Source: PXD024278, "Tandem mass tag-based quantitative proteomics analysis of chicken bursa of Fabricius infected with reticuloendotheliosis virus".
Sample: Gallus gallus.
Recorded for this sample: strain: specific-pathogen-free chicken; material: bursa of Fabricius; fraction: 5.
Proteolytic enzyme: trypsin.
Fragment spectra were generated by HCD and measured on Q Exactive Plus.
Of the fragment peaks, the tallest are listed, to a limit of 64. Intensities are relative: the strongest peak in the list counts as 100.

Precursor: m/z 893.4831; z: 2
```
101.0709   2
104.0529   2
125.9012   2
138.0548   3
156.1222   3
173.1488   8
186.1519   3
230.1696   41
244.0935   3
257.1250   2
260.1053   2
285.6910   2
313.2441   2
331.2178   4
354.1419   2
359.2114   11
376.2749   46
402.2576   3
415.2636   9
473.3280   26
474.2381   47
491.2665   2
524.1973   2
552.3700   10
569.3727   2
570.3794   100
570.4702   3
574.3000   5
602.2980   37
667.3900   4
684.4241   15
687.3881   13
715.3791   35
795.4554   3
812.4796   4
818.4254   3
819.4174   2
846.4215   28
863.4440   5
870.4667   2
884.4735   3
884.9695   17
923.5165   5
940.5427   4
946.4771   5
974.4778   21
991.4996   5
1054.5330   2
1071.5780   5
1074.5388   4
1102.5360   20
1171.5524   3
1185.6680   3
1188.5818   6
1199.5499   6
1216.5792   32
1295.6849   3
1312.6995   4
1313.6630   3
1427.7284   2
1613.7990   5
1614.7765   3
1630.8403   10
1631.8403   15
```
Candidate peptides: {"(+229.16)-EDQIMQQNPPK(+229.16)": 0.99}
Chemical formula: C71[13C]8H130N18[15N]2O24S
Monoisotopic mass: 1784.9497 Da
Precursor mass error: +1.1 ppm
Share of listed intensity explained: 84%
Bonds covered: 10 of 10
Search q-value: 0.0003
Organism: Gallus gallus
Measured neutral mass: 1784.952 Da
Annotated peaks:
| m/z | ion |
|---|---|
| 101.0709 | immonium Q |
| 104.0529 | immonium M |
| 230.1696 | whole tag |
| 244.0935 | internal-DQ |
| 257.1250 | internal-QQ |
| 260.1053 | internal-MQ |
| 331.2178 | a1 |
| 359.2114 | b1 |
| 376.2749 | y1 |
| 473.3280 | y2 |
| 474.2381 | b2 |
| 552.3700 | y3-H2O |
| 570.3794 | y3 |
| 574.3000 | a3 |
| 602.2980 | b3 |
| 667.3900 | y4-NH3 |
| 684.4241 | y4 |
| 687.3881 | a4 |
| 715.3791 | b4 |
| 795.4554 | y5-NH3 |
| 812.4796 | y5 |
| 818.4254 | a5 |
| 846.4215 | b5 |
| 884.4735 | prec-H2O(2+) |
| 884.9695 | prec-NH3(2+) |
| 923.5165 | y6-NH3 |
| 940.5427 | y6 |
| 946.4771 | a6 |
| 974.4778 | b6 |
| 1071.5780 | y7 |
| 1074.5388 | a7 |
| 1102.5360 | b7 |
| 1188.5818 | a8 |
| 1199.5499 | b8-NH3 |
| 1216.5792 | b8 |
| 1295.6849 | y9-NH3 |